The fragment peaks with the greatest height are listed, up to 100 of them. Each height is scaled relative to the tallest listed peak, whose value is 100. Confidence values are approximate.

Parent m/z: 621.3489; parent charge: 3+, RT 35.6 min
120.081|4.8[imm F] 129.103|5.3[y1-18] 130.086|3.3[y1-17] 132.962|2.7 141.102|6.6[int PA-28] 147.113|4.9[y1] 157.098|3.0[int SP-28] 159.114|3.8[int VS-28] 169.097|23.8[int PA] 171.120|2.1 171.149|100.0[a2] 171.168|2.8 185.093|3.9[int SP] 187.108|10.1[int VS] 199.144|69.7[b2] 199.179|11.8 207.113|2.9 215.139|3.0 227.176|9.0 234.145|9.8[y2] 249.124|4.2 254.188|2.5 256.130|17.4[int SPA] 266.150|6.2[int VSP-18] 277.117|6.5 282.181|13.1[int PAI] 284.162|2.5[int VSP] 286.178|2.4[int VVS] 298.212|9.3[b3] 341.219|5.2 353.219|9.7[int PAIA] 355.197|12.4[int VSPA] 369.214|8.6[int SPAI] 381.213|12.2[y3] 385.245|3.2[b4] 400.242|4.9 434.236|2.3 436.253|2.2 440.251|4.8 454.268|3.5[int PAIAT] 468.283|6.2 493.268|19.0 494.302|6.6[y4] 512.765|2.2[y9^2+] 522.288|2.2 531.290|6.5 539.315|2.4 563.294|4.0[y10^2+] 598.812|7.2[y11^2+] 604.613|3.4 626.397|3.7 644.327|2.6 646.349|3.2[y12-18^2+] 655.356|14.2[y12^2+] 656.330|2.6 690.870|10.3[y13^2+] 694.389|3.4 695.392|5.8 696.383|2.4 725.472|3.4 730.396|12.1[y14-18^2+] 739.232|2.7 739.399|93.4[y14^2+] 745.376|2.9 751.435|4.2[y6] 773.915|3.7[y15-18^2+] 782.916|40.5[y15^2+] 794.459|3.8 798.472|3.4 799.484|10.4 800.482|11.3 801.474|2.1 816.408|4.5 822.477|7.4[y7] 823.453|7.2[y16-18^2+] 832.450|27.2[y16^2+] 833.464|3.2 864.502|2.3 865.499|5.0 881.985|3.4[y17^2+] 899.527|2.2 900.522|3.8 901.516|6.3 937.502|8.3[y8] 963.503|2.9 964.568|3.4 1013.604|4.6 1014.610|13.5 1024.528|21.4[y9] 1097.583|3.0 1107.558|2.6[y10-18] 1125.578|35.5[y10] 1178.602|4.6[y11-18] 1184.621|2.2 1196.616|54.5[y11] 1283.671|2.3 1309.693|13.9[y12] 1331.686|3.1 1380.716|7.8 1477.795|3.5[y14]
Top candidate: VVVSPAIATSDAEKIFSK, 0.99
Calculated monoisotopic mass: 1861.0197 Da; Bonds covered: 16 of 17; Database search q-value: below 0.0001; Protein match: Peroxidase (Celly_1157, F0RFN7); Location: 178-195; Organism: Cellulophaga lytica; Observed mass: 1861.025 Da

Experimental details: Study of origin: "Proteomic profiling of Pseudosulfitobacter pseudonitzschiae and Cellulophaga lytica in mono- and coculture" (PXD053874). The study covers Cellulophaga lytica and Pseudosulfitobacter pseudonitzschiae. Sample conditions: material: cells from agar colonies; medium: RMAR agar (1.2% agar). Protease: trypsin. Which instrument and fragmentation? Orbitrap Exploris 480 and HCD.